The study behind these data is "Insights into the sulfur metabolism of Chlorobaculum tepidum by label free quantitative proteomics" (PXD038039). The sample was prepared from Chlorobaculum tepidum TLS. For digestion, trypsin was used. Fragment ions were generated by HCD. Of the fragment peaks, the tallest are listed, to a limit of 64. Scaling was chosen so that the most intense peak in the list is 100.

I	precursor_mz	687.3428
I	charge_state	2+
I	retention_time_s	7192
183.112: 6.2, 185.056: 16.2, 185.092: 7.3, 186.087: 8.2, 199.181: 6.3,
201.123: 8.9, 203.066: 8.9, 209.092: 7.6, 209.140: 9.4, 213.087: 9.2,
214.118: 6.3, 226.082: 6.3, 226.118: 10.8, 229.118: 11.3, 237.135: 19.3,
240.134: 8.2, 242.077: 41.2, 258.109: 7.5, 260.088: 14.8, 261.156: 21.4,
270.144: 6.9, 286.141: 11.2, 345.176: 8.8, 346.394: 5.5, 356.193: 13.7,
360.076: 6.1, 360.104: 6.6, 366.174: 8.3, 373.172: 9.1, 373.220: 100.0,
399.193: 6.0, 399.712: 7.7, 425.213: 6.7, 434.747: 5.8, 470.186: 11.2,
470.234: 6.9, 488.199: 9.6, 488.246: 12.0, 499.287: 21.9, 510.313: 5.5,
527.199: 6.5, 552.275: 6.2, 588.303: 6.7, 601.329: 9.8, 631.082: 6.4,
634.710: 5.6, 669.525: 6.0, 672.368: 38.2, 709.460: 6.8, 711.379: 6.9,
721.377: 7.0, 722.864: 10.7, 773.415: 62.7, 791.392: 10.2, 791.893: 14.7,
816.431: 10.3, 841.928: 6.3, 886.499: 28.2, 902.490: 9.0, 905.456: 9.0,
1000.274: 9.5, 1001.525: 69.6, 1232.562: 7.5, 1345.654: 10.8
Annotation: 373.220 (y3 +PTR), 488.246 (y4 +D), 601.329 (y5 +I), 672.368 (y6 +A), 773.415 (y7 +T), 886.499 (y8 +L), 1001.525 (y9 +D), 203.066 (b2 +DS), 260.088 (b3 +G), 373.172 (b4 +L), 488.199 (b5 +D), 356.193 (y3-NH3), 470.234 (y4-H2O), 434.747 (y8-H2O 2+), 185.056 (b2-H2O), 242.077 (b3-H2O), 470.186 (b5-H2O), 345.176 (a4), 185.092 (int(DP-CO)), 201.123 (int(LD-CO)), 213.087 (int(DP)), 229.118 (int(LD)), 286.141 (int(GLD))
Rank 1: DSGLDLTAIDPTR
How sure: 90%
Modified residues: none
Formula: C57H96N16O23
Theoretical neutral mass: 1372.6834 Da
Error: -9.0 ppm
Matched intensity: 59%
Bonds covered: 9 of 12
Order not shown by the fragments: D1-S2, P11-R13